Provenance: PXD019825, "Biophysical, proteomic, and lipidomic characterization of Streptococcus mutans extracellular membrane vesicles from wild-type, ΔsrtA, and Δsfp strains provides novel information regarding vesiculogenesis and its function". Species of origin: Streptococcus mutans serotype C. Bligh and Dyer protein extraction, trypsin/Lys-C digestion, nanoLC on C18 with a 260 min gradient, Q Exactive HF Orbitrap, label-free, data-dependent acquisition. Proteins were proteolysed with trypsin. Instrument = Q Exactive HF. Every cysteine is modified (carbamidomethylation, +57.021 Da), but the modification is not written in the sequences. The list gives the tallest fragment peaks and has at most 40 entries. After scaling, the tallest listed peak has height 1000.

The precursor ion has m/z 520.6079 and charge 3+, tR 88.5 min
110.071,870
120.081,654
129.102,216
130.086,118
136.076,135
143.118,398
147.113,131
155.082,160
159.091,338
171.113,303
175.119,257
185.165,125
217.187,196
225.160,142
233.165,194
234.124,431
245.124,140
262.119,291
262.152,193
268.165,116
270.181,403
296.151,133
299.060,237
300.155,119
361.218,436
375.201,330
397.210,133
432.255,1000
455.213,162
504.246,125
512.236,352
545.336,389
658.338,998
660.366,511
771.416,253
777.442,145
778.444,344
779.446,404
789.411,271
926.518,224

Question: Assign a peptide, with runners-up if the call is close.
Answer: NFIEPGLEDLAVSR
Confidence: near certain
Could also be: n/a

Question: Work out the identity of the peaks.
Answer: {"175.119": "y1", "262.152": "y2", "361.218": "y3", "432.255": "y4", "545.336": "y5", "660.366": "y6", "789.411": "y7", "262.119": "b2", "375.201": "b3", "504.246": "b4", "771.416": "b7", "245.124": "y2-NH3", "234.124": "a2", "143.118": "internal GL-CO", "155.082": "internal PG", "171.113": "internal GL", "268.165": "internal PGL", "300.155": "internal GLE", "397.210": "internal IEPG", "512.236": "internal PGLED", "120.081": "imm. F"}